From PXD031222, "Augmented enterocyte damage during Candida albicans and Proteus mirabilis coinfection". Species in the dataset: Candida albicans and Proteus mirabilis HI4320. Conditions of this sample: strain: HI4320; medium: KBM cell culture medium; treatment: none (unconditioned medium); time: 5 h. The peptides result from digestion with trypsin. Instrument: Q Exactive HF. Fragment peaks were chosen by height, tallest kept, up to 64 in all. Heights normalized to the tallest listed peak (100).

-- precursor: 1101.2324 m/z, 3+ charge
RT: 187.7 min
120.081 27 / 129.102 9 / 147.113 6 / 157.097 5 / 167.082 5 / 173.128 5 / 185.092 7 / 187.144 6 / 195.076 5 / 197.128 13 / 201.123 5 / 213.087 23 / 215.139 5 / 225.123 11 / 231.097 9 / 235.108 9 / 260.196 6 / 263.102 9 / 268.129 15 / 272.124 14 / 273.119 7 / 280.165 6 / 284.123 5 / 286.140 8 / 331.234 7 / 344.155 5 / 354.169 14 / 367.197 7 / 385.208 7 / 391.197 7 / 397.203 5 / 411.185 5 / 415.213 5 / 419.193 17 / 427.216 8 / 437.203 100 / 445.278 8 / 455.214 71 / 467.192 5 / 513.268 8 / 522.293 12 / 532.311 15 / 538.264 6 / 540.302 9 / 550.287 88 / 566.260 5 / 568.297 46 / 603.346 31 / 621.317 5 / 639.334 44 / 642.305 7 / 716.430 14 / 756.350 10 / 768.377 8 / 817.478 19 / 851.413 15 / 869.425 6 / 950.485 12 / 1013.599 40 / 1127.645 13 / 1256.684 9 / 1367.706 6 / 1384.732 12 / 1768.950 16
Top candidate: [Gln->pyro-Glu]-QLETLAETVGVDFFPSTVQENPVTIASNALK
Confidence: very strong
Elemental formula: C148H233N35O50; Monoisotopic mass: 3300.6766 Da; Bond coverage: 20 of 30; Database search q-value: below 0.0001; Source protein: Signal recognition particle protein (ffh, B4EUW3); Location: 147-177; Taxon: Proteus mirabilis; Residues the ladder does not order: Q1-L2, V9-F14, P15-V18, P22-V23
Peak assignments:
  120.081 Imm-F
  129.102 y1-H2O
  147.113 y1
  157.097 internal VG
  167.082 internal PS-H2O
  173.128 internal TV-CO
  185.092 internal PS
  187.144 internal TL-CO
  197.128 a2
  201.123 internal TV
  213.087 internal ET-H2O
  215.139 internal TL
  225.123 b2
  231.097 internal ET
  235.108 internal DF-CO
  260.196 y2
  263.102 internal DF
  268.129 internal PST-H2O
  272.124 internal GVD
  273.119 internal ASN
  286.140 internal PST
  331.234 y3
  344.155 internal ASNA
  354.169 b3
  385.208 internal PSTV
  419.193 internal GVDF
  427.216 a4
  437.203 b4-H2O
  445.278 y4
  455.214 b4
  513.268 internal PSTVQ
  532.311 y5
  540.302 a5
  550.287 b5-H2O
  568.297 b5
  603.346 y6
  639.334 b6
  642.305 internal PSTVQE
  716.430 y7
  768.377 b7
  817.478 y8
  851.413 b8-H2O
  869.425 b8
  950.485 b9-H2O
  1013.599 y10
  1127.645 y11
  1256.684 y12
  1367.706 y26++
  1384.732 y13
  1768.950 y17